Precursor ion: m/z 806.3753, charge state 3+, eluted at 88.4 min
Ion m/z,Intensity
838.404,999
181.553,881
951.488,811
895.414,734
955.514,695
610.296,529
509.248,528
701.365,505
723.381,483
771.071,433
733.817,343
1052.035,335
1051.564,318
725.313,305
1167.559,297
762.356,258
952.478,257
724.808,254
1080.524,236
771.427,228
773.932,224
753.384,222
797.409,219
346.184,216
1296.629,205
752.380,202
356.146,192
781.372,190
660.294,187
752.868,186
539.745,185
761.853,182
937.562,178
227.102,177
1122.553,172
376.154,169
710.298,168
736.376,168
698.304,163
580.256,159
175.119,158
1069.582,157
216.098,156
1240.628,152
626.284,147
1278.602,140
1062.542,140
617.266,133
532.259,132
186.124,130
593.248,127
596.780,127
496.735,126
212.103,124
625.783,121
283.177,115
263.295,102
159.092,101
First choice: (+57.02)-KPGM(+15.99)FFNPEESELDLTYGNR
Conf.: low
Not ruled out: K(+57.02)PGM(+15.99)FFNPEESELDLTYGNR, very low; (+57.02)-KP(+15.99)GMFFNPEESELDLTYGNR, very low
Localization is not certain.
Protein match: Glucose-6-phosphate 1-dehydrogenase X (G6pdx, Q00612); Measured neutral mass: 2416.104 Da
Annotation for the first candidate:
* 175.119 = y1
* 186.124 = b1
* 212.103 = internal NP
* 227.102 = internal PE
* 283.177 = b2
* 346.184 = y3
* 356.146 = internal PEE
* 496.735 = b8++
* 509.248 = y4
* 532.259 = y9-NH3++
* 610.296 = y5
* 625.783 = b10++
* 626.284 = b10++ isotope
* 660.294 = b11-H2O++
* 710.298 = internal PGM(+15.99)FFN
* 723.381 = y6
* 724.808 = b12-H2O++
* 725.313 = b12-NH3++
* 733.817 = b12++
* 761.853 = y13++
* 762.356 = y13++ isotope
* 781.372 = b6
* 838.404 = y7
* 895.414 = b7
* 951.488 = y8
* 1080.524 = y9
* 1167.559 = y10
* 1278.602 = y11-H2O

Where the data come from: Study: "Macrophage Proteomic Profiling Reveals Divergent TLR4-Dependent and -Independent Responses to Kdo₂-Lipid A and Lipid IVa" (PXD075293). Taxon: Mus musculus. The sample: strain: immortalized bone-marrow-derived macrophages (iBMDM); material: cells; genotype: wild type; treatment: Pam3CSK4 priming then transfected Kdo2-lipid A (double stimulation); time: 6 h priming then 24 h transfection. Digestion protease: trypsin. Data were collected with HCD fragmentation on LTQ Orbitrap Elite.